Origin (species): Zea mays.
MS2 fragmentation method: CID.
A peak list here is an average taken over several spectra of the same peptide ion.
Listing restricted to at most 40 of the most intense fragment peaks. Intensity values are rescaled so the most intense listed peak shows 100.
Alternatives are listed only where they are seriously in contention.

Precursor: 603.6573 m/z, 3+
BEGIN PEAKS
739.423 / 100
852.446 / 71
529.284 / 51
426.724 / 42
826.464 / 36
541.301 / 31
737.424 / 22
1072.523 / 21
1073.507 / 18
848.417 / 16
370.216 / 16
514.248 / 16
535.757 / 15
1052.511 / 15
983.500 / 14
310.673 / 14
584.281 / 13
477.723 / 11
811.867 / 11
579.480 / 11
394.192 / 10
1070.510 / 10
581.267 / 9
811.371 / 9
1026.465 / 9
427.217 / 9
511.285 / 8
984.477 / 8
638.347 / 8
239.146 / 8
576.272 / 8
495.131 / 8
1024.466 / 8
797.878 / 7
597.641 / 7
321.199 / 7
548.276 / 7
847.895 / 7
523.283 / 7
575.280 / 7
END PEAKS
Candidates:
1) VRPSTPVDMSPLPSPTK | firm, 99%
Mods: none
Formula: C79H133N21O25S
Calculated monoisotopic mass: 1807.9502 Da
Explained intensity: 73%
Fragment annotation:
BEGIN PEAKS
739.423 / 100 [y7]
852.446 / 71 [b8]
529.284 / 51 [y5]
426.724 / 42 [b8^2+]
826.464 / 36 [y8]
541.301 / 31 [b5]
737.424 / 22 [b7]
1072.523 / 21 [y10]
1073.507 / 18 [unknown]
848.417 / 16 [unknown]
370.216 / 16 [y7^2+]
514.248 / 16 [unknown]
535.757 / 15 [b10^2+]
1052.511 / 15 [b10-H2O]
983.500 / 14 [b9]
310.673 / 14 [b6-H2O^2+]
584.281 / 13 [b11^2+]
477.723 / 11 [unknown]
811.867 / 11 [unknown]
579.480 / 11 [unknown]
394.192 / 10 [unknown]
1070.510 / 10 [b10]
581.267 / 9 [unknown]
811.371 / 9 [unknown]
1026.465 / 9 [unknown]
427.217 / 9 [unknown]
511.285 / 8 [y5-H2O]
984.477 / 8 [unknown]
638.347 / 8 [b6]
239.146 / 8 [b2-NH3]
576.272 / 8 [unknown]
495.131 / 8 [unknown]
1024.466 / 8 [unknown]
797.878 / 7 [unknown]
597.641 / 7 [precursor-H2O^3+]
321.199 / 7 [unknown]
548.276 / 7 [unknown]
847.895 / 7 [unknown]
523.283 / 7 [b5-H2O]
575.280 / 7 [b11-H2O^2+]
END PEAKS